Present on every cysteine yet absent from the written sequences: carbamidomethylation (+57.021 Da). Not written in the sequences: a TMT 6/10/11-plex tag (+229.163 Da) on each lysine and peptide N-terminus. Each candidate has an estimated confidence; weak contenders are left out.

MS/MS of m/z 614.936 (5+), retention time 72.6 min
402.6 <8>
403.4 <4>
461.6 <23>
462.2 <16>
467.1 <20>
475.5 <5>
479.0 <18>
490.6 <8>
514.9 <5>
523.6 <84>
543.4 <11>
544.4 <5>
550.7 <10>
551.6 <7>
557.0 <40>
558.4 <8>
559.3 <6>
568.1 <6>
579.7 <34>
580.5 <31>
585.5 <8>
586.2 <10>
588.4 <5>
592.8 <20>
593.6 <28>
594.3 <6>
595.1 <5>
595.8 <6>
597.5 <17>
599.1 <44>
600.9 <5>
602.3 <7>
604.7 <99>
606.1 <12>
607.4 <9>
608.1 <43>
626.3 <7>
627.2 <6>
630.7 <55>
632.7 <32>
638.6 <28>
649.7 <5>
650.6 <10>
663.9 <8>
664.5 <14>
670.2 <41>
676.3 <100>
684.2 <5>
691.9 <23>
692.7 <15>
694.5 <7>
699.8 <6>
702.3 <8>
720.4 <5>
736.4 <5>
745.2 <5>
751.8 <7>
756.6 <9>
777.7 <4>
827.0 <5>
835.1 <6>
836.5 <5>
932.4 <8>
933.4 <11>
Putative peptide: NMTVEQLLTGSPTSPTVEPEKPTR (0.98)
Mods: only the fixed ones
Chemical formula: C127[13C]8H226N32[15N]2O44S
Explained intensity: 33%
Cleavages seen: 10 of 23
Order not fixed by the main ion series: N1-E5, G10-S11, P12-S14, P15-T16, P19-R24
Assigned peaks: 479.0 y6 2+, 543.4 y7 2+, 557.0 y13 3+, 558.4 b3-H2O, 592.8 y8 2+, 604.7 y15 3+, 638.6 y16 3+, 676.3 y17 3+, 691.9 y10 2+, 756.6 y19 3+, 932.4 b6

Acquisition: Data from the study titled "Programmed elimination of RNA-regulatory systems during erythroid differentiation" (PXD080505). The study's record names Homo sapiens and Mus musculus. Experimental condition: material: sorted blood reticulocytes; method: TMT multiplexed, SPS-MS3 with FAIMS; fraction: BPRP fraction 09. Peptides were produced with trypsin as the protease. Ions fragmented via CID. Fragments were measured at unit resolution, so match them within 0.5 m/z.